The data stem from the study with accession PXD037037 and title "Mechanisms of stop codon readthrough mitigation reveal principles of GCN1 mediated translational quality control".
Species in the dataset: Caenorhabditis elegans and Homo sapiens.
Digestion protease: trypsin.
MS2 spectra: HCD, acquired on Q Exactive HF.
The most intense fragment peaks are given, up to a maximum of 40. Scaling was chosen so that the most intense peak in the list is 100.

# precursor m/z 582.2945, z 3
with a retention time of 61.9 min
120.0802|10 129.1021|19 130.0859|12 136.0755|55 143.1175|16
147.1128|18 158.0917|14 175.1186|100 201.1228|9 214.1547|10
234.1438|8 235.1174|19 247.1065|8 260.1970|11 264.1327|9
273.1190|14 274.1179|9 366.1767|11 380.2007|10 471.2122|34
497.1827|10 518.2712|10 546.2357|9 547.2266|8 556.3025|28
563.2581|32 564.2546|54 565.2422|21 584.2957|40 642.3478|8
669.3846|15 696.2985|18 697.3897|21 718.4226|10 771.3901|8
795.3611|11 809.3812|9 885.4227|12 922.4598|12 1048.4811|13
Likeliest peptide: RGPC(+57.02)IIYNEDN(-17.03)GIIK
Reliability: moderate
Other possibilities: n/a
Measured neutral mass: 1743.862 Da
Labelled peaks: y1-H2O+ (129.1021) | y1-NH3+ (130.0859) | imm Y (136.0755) | y1+ (147.1128) | y2+ (260.1970) | b4+ (471.2122) | a5+ (556.3025) | b5+ (584.2957) | y6+ (642.3478) | a6+ (669.3846) | b6+ (697.3897) | y7+ (771.3901) | y8+ (885.4227) | y9+ (1048.4811)